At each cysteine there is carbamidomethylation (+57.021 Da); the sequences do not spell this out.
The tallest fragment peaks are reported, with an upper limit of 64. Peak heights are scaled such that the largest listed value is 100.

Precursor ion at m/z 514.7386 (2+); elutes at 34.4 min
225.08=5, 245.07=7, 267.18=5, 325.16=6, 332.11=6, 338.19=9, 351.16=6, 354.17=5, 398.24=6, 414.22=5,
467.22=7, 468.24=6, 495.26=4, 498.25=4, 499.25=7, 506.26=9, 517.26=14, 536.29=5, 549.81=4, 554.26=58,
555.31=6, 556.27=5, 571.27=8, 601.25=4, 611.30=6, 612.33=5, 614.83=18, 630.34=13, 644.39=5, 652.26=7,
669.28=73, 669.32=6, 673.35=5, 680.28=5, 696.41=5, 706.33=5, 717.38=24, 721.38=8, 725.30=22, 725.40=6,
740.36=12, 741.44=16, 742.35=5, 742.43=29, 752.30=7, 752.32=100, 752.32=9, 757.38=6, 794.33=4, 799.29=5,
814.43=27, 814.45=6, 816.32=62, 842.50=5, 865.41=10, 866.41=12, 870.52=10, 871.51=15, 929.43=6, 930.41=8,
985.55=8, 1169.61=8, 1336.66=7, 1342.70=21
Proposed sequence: VIM[Oxidation]DSEYR - 99%
Mods: oxidation on M3
Elemental formula: C43H69N11O16S
Theoretical neutral mass: 1027.4644 Da
Matched intensity: 42%
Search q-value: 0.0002
Source protein: Dihydrolipoyl dehydrogenase, mitochondrial (dld1, O00087)
Labelled peaks: 752.32: y6-CH4SO, 669.28: y5, 816.32: y6, 554.26: y4, 865.41: y7-CH4SO, 338.19: y2, 467.22: y3, 652.26: y5-NH3, 332.11: internal DSE, 799.29: y6-NH3, 498.25: b5-CH4SO

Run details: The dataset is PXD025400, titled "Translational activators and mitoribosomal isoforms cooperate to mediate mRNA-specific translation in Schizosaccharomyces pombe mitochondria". Taxon: Schizosaccharomyces pombe 927. Conditions of this sample: material: mitochondria; extract: anti-cMyc immunoprecipitate. Protease used: trypsin. Which instrument? timsTOF Pro.